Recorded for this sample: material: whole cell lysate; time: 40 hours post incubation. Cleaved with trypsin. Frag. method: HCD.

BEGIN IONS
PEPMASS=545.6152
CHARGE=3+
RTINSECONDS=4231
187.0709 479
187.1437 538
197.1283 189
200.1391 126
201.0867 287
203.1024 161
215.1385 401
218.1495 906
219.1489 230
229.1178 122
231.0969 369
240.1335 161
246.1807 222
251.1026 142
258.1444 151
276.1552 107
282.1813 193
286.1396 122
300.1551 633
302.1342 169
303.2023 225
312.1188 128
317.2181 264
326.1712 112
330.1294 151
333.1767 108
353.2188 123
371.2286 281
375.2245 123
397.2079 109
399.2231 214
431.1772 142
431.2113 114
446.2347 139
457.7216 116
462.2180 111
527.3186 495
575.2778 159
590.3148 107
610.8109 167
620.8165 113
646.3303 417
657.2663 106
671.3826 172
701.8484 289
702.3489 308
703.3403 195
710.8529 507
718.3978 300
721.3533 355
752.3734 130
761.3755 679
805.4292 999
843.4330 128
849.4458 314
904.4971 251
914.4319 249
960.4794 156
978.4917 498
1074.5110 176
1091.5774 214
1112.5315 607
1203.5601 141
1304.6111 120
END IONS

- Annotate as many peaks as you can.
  {"y2": 218.1495, "y3": 333.1767, "y4": 462.2180, "y5": 590.3148, "y6": 721.3533, "y7": 849.4458, "y8": 978.4917, "y9": 1091.5774, "y10²⁺": 610.8109, "y11²⁺": 646.3303, "y12²⁺": 710.8529, "y13²⁺": 761.3755, "b2": 215.1385, "y2-H2O": 200.1391, "y6-H2O": 703.3403, "y8-H2O": 960.4794, "y12-H2O²⁺": 701.8484, "y13-H2O²⁺": 752.3734, "b2-H2O": 197.1283, "b3-H2O": 326.1712, "b4-H2O": 397.2079, "a2": 187.1437, "internal EA": 201.0867, "internal TE-CO": 203.1024, "internal TE": 231.0969, "internal EK-H2O": 240.1335, "internal EK": 258.1444, "internal TEA": 302.1342, "internal EAE-H2O": 312.1188, "internal EAE": 330.1294, "internal IEK-H2O": 353.2188, "internal IEK": 371.2286, "internal TEAE": 431.1772, "y12-H2O²⁺+i": 702.3489}

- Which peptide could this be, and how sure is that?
  1. LTEAEIEKMKEDAK [near certain]
Probable co-eluting peptide: DAVSTELVEK [z=2] - b2 187.0709, y2 276.1552, b3 286.1396, y3 375.2245, y6 718.3978, y7 805.4292, y8 904.4971